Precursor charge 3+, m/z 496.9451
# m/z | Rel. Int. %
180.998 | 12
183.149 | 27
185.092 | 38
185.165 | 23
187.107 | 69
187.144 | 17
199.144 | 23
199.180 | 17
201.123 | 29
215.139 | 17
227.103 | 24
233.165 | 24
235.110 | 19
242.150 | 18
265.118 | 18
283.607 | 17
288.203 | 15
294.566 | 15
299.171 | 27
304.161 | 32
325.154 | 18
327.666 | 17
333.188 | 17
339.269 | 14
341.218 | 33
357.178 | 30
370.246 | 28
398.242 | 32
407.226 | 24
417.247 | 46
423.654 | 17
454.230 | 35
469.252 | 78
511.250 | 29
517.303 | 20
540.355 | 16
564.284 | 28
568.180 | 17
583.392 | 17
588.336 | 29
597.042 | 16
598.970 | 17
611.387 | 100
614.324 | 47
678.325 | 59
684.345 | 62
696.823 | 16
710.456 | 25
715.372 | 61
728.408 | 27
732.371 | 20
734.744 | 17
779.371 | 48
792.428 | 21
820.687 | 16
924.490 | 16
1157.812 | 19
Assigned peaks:
y2 +ER: 304.16
y3 +I: 417.25
y4 +M[Oxidation]: 564.28
y5 +N: 678.33
y6 +T: 779.37
b3 +KQL: 370.25
b5 +IG: 540.36
b6 +A: 611.39
b7 +V: 710.46
y5-CH4SO: 614.32
y6-CH4SO: 715.37
b4-H2O^2+: 233.17
a6: 583.39
IGA internal: 242.15
IGAV internal: 341.22
ID: KQLIGAVTNM[Oxidation]IER
Estimated probability: 99%
Mods: oxidation on M10
Molecular formula: C63H113N19O20S
Calculated monoisotopic mass: 1487.8130 Da
Mass error: +0.3 ppm
Explained intensity: 36%
Protein: Nucleoside diphosphate kinase (ndk, Q8KAZ6)
Residues: 15-27
Taxon: Chlorobaculum tepidum
Observed mass: 1487.813 Da
Residues whose order the peaks leave open: K1-L3, I4-G5, E12-R13

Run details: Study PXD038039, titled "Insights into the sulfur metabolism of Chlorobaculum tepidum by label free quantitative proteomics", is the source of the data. The sample analysed here came from Chlorobaculum tepidum TLS. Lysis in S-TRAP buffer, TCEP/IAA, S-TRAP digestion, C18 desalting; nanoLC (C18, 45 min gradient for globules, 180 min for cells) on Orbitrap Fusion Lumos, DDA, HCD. Sample conditions: material: extracellular sulfur globules; time: 20 hours post incubation. Digestion enzyme: trypsin. Fragmentation | HCD.